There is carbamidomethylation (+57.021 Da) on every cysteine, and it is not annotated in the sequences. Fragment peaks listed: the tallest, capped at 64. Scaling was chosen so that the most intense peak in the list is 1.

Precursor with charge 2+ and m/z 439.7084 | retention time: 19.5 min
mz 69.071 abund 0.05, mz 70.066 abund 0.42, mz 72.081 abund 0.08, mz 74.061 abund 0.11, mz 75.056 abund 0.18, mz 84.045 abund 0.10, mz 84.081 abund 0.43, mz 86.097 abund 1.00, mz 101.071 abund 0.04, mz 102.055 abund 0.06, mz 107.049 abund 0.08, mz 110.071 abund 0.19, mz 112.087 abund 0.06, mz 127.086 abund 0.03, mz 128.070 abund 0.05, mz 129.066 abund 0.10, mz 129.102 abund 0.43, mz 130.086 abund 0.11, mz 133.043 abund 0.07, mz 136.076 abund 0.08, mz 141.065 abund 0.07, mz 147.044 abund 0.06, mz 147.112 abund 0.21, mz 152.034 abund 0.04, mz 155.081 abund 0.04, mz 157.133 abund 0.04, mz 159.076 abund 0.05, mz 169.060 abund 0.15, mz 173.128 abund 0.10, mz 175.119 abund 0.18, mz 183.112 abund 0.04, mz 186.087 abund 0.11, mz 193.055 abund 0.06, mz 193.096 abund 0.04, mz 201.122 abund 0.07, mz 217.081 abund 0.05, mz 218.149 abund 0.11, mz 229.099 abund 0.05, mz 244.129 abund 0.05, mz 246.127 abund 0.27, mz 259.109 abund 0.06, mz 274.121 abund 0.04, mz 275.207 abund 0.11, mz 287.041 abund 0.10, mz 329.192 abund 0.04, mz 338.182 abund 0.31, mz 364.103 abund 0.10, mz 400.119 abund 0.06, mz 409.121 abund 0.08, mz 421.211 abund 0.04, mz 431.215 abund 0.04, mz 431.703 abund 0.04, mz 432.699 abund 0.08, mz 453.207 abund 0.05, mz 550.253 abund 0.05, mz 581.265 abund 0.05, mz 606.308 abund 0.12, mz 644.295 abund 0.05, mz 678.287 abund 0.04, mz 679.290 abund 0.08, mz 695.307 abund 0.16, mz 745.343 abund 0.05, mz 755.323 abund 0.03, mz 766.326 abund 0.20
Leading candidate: ISEESDAK
ID confidence: 90%
Alternative assignments: none found
Molecular formula: C35H59N9O17 | Calculated mass: 877.4029 Da | Error: -0.7 ppm | Intensity explained: 36% | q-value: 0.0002 | Measured neutral mass: 877.402 Da | Stretches of unproven order: I1-S2, E3-D6
Fragment ions: immonium L/I at 86.097 | immonium K-NH3 at 84.081 | y1-H2O at 129.102 | y1 at 147.112 | y1-NH3 at 130.086 | y2 at 218.149 | a2 at 173.128 | immonium E-H2O at 84.045 | b2 at 201.122 | immonium E at 102.055 | b2-H2O at 183.112 | y6 at 678.287

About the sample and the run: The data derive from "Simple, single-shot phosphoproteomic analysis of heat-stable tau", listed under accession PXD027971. The study's record names Macaca mulatta and Rattus norvegicus. Sample details: material: dorsolateral prefrontal cortex; time: 19.5 years of age; age group: aged, low tau phosphorylation; extract: heat-stable fraction, total lysate (unenriched). enzyme=trypsin. Data were collected on Q Exactive.